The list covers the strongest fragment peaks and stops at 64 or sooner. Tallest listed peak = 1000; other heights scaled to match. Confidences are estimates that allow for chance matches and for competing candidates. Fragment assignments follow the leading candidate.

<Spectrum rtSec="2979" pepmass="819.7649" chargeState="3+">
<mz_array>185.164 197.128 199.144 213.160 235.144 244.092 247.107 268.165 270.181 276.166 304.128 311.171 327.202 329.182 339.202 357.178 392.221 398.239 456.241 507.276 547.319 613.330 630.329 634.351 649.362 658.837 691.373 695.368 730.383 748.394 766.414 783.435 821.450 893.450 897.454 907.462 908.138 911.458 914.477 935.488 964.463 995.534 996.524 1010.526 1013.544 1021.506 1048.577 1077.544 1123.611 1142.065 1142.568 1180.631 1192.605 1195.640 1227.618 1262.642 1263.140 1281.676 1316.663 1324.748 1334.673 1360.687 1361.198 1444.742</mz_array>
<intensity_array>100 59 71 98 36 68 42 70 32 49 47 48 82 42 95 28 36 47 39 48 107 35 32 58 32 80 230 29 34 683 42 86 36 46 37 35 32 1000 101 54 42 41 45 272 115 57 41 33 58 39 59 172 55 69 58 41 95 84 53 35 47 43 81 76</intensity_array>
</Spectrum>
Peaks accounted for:
276.166  y2 +TR
547.319  y5 +GTI
634.351  y6 +S
691.373  y7 +G
748.394  y8 +G
911.458  y9 +Y
1010.526  y10 +V
1123.611  y11 +L
1180.631  y12 +G
1281.676  y13 +T
1444.742  y14 +Y
213.160  b2 +VL
327.202  b3 +N
398.239  b4 +A
613.330  b7 +GAS
783.435  b9 +VA
914.477  b10 +M
1013.544  b11 +V
1334.673  b14 +YTG
730.383  y8-H2O
893.450  y9-H2O
695.368  b8-NH3
766.414  b9-NH3
897.454  b10-NH3
995.534  b11-H2O
996.524  b11-NH3
1316.663  b14-H2O
185.164  a2
270.181  int GLV
329.182  int ASVA
Sequence: VLNAGASVAMVYTGLVYGGSGTITR
Est. probability: 99%
Alternatives: nothing close
Elemental formula: C108H177N29O34S
Precursor error: -0.2 ppm
Bonds covered: 17 of 24
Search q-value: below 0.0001
Source protein: Putative dihydroorotate protein (CTHT_0037330, G0S7X5)
Protein positions: 451-475
Taxon: Chaetomium thermophilum
Precursor neutral mass: 2456.273 Da
Order not fixed by the main ion series: V1-L2, G5-S7, V8-A9, G21-I23, T24-R25

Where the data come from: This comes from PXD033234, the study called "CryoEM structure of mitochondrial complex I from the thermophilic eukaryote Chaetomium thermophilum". The sample material stems from Thermochaetoides thermophila. The sample: material: purified mitochondrial complex I. Digestion was done with trypsin. Note that the data were acquired on Orbitrap Fusion Lumos with HCD fragmentation.